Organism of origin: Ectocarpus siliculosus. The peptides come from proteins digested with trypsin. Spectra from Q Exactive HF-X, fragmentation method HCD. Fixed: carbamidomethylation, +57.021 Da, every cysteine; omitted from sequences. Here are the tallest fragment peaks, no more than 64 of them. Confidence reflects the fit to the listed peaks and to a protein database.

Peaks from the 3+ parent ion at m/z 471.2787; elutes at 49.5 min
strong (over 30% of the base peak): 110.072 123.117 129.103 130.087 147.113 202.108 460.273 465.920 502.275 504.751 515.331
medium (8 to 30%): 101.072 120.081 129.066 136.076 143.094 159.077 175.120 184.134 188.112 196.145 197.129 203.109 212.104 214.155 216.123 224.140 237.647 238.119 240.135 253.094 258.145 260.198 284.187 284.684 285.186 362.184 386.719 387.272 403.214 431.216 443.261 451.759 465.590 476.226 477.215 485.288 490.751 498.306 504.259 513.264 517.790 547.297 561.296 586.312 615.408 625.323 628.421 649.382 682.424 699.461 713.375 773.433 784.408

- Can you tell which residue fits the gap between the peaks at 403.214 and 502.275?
  The interval measures 99.061 and matches valine (V), residue mass 99.068.

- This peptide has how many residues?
  A total of 12 residues.

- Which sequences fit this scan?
  1. RM[Oxidation]VVPNALQVIR 99%

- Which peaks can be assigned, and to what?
  175.12 (y1), 387.27 (y3), 515.33 (y4), 628.42 (y5), 699.46 (y6), 403.21 (b3), 202.11 (b3^2+), 502.28 (b4), 713.38 (b6), 784.41 (b7), 498.31 (y4-17), 682.42 (y6-17), 649.38 (b6-64), 101.07 (immonium Q)

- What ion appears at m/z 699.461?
  The peak at m/z 699.461 comes from y6, that is, the last 6 residues (ALQVIR), charge 1+.